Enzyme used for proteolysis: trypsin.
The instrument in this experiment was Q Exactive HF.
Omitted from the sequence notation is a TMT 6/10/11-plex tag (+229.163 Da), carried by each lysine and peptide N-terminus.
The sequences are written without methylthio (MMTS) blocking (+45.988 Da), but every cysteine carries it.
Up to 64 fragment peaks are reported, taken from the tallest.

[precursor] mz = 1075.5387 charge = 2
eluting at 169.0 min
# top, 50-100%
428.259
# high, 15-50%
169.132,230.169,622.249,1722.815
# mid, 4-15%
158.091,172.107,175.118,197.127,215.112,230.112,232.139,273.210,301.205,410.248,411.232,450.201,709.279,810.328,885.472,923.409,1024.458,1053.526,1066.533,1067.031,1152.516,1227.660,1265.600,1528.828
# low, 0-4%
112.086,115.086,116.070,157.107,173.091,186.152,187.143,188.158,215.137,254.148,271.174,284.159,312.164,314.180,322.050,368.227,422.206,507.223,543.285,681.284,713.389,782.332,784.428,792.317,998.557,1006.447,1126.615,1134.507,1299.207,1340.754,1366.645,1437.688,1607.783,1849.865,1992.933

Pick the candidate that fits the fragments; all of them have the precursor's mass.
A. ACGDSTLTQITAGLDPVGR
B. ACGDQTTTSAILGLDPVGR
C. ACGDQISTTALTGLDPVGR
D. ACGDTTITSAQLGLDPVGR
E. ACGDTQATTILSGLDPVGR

A.

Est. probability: 99%
Annotated peaks:
112.086,imm R-NH3
157.107,y1-H2O
158.091,y1-NH3
169.132,PV-CO internal
173.091,TA internal
175.118,y1
187.143,TL-CO internal
197.127,PV internal
215.112,y2-NH3
215.137,TL internal
230.112,TQ internal
230.169,intact tag
232.139,y2
254.148,PVG internal
273.210,a1
301.205,b1
314.180,y3-NH3
322.050,CGD internal
410.248,y4-H2O
411.232,y4-NH3
422.206,a2
428.259,y4
450.201,b2
507.223,b3
543.285,y5
622.249,b4
681.284,a5
709.279,b5
713.389,y7
782.332,a6
784.428,y8
792.317,b6-H2O
810.328,b6
885.472,y9
923.409,b7
998.557,y10
1006.447,b8-H2O
1024.458,b8
1066.533,prec-H2O 2+
1067.031,prec-NH3 2+
1126.615,y11
1134.507,b9-H2O
1152.516,b9
1227.660,y12
1265.600,b10
1340.754,y13
1366.645,b11
1437.688,b12
1528.828,y15
1607.783,b14
1722.815,b15
1849.865,y18